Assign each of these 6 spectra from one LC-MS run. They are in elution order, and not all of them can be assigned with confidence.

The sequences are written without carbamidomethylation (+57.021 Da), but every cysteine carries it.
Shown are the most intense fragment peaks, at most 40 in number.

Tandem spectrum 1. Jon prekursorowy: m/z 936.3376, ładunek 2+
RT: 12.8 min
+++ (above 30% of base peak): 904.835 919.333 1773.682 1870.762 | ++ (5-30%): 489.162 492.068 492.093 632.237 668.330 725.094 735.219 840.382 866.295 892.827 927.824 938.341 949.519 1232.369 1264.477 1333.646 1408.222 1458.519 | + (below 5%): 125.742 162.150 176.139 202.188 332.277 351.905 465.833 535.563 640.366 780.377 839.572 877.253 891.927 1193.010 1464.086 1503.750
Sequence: SM(+15.99)GSQEDDS(+79.97)GNKPSSYS, probability 30% or S(+79.97)M(+15.99)GSQEDDSGNKPSSYS, probability 10% or SM(+15.99)GS(+79.97)QEDDSGNKPSSYS, probability 10%
Fragment annotation for the first candidate: 668.330 (y6); 866.295 (b8); 892.827 (y16++); 927.824 (parent-NH3++)

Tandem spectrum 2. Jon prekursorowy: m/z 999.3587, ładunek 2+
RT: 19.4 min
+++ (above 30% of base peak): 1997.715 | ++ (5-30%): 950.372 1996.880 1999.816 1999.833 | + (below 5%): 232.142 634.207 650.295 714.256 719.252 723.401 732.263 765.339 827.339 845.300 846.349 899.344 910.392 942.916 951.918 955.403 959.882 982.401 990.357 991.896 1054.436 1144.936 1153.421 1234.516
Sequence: YYSHVDY(+79.97)RDY(+79.97)DEGR, probability 75% or YY(+79.97)SHVDYRDY(+79.97)DEGR, probability 5%
Fragment annotation for the first candidate: 232.142 (y2); 650.295 (b5); 719.252 (y5); 950.372 (parent-H3PO4++); 990.357 (y7); 1997.715 (parent)

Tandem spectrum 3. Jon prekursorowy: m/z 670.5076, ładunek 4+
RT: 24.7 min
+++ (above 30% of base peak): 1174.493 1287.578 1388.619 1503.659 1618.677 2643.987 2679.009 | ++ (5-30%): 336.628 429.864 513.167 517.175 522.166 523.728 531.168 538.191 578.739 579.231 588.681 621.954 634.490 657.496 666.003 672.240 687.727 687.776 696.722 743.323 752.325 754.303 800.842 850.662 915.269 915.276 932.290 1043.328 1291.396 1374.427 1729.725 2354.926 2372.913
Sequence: ECERDY(+79.97)QDDTLELY(+79.97)NREDR, probability 90%
Formula: C102H157N31O48P2S
Fragment annotation: 336.628 (b5-H2O++); 429.864 (y9+++); 522.166 (b7-H2O++); 531.168 (b7++); 578.739 (y8-H2O++); 579.231 (y8-NH3++); 588.681 (b8++); 666.003 (parent-H2O++++); 672.240 (b5-H2O); 687.727 (b10-H2O++); 696.722 (b10++); 743.323 (y11-H2O++); 752.325 (y11++); 754.303 (y16+++); 800.842 (y12-H2O++); 850.662 (y18+++); 915.269 (b6-H2O); 1043.328 (b7-H2O); 1174.493 (y8); 1287.578 (y9); 1291.396 (b9); 1374.427 (b10-H2O); 1388.619 (y10); 1503.659 (y11); 1618.677 (y12); 1729.725 (y13-NH3); 2372.913 (y17-NH3); 2679.009 (parent)

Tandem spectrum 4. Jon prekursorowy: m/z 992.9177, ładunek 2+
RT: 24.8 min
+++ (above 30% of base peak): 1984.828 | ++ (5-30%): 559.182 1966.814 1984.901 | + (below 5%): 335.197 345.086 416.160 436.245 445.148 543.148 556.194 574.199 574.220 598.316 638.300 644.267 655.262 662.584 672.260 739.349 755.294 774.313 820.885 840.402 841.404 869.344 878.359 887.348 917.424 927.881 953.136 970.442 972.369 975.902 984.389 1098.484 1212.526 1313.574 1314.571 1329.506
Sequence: TY(+79.97)VDLTNEETTDSTTSK, probability 99%
Formula: C78H126N19O39P
Fragment annotation: 335.197 (y3); 345.086 (b2); 416.160 (a3); 436.245 (y4); 559.182 (b4); 638.300 (y6); 644.267 (a5); 672.260 (b5); 739.349 (y7); 755.294 (b6-H2O); 820.885 (y15++); 840.402 (y8); 869.344 (b7-H2O); 887.348 (b7); 1098.484 (y10); 1212.526 (y11); 1313.574 (y12); 1314.571 (y12 iso1); 1984.828 (parent)

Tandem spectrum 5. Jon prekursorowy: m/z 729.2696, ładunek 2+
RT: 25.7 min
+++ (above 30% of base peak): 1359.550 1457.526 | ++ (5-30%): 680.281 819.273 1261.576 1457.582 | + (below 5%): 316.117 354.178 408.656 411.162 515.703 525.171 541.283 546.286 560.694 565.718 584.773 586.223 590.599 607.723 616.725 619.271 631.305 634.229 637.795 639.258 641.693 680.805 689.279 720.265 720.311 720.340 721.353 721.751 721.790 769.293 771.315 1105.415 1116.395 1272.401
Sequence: KGS(+79.97)GDYMPMS(+79.97)PK, probability 90% or KGSGDY(+79.97)MPMS(+79.97)PK, probability 10%
Formula: C55H90N14O24P2S2
Fragment annotation for the first candidate: 411.162 (y3); 525.171 (b5); 541.283 (y5-H3PO4); 639.258 (y5); 680.281 (parent-H3PO4++); 720.265 (parent-H2O++); 819.273 (b7); 1105.415 (y9); 1116.395 (b10-H3PO4); 1272.401 (y10); 1457.526 (parent)

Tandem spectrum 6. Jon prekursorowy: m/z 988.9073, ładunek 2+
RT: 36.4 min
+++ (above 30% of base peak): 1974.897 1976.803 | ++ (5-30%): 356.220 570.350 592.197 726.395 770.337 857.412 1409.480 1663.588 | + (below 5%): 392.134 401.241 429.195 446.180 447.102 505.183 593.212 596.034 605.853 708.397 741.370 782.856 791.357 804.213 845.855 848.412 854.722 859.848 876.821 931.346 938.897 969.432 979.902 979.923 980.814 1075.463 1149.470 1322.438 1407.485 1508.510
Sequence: LLELTSSY(+79.97)SPDVS(+79.97)DYK, probability 25% or LLELTSSY(+79.97)SPDVSDY(+79.97)K, probability 20% or LLELTSSY(+79.97)S(+79.97)PDVSDYK, probability 10% or LLELTS(+79.97)SYSPDVS(+79.97)DYK, probability 5%
Fragment annotation for the first candidate: 356.220 (b3); 570.350 (b5); 592.197 (y4); 726.395 (b7-H2O); 969.432 (b8-H2O); 979.902 (parent-H2O++); 1407.485 (y11); 1508.510 (y12)

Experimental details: The sample derives from Homo sapiens. Experimental condition: strain: HEK293T; material: cell lysate; extract: TiO2 phosphopeptide enrichment. The enzyme used for digestion was trypsin.